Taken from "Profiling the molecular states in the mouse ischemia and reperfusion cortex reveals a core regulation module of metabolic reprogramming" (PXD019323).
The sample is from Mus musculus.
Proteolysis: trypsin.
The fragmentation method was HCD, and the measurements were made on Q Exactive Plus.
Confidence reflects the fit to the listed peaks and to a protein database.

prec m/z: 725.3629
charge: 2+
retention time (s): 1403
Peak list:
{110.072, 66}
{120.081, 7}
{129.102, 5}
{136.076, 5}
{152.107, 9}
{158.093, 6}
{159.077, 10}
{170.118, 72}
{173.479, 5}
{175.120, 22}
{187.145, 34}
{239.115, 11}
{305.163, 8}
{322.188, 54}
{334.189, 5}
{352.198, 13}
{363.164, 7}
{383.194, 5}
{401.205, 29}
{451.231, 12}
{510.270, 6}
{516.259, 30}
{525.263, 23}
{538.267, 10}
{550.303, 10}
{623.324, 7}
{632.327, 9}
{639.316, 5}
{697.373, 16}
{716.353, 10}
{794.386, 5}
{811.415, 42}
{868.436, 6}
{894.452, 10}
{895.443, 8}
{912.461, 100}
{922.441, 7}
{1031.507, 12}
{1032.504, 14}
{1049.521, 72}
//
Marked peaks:
m/z 110.07: Imm-H
m/z 120.08: Imm-F
m/z 158.09: y_1-NH3
m/z 159.08: a_2
m/z 175.12: y_1
m/z 239.12: internal HT
m/z 305.16: y_2-NH3
m/z 322.19: y_2
m/z 352.20: internal K[+86.0368]H
m/z 383.19: b_3-H2O
m/z 401.21: b_3
m/z 451.23: y_3
m/z 510.27: a_4
m/z 516.26: y_8-H2O(2+)
m/z 525.26: y_8(2+)
m/z 538.27: b_4
m/z 550.30: y_4
m/z 623.32: y_9-H2O(2+)
m/z 632.33: y_9(2+)
m/z 639.32: b_5
m/z 697.37: y_5
m/z 716.35: p-H2O(2+)
m/z 794.39: y_6-NH3
m/z 811.42: y_6
m/z 894.45: y_7-H2O
m/z 895.44: y_7-NH3
m/z 912.46: y_7
m/z 1031.51: y_8-H2O
m/z 1032.50: y_8-NH3
m/z 1049.52: y_8
Peptide call: DAK[+86.0368]HTNFVEFR
Chance of being right: 90%
Formula: C65H96N18O20
Theoretical neutral mass: 1448.7048 Da
Matched intensity: 80%
Bonds covered: 9 of 10
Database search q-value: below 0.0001
Protein match: AP-2 complex subunit sigma (Ap2s1, P62743)
Species: Mus musculus
Measured neutral mass: 1448.711 Da
Residues the ladder does not order: D1-A2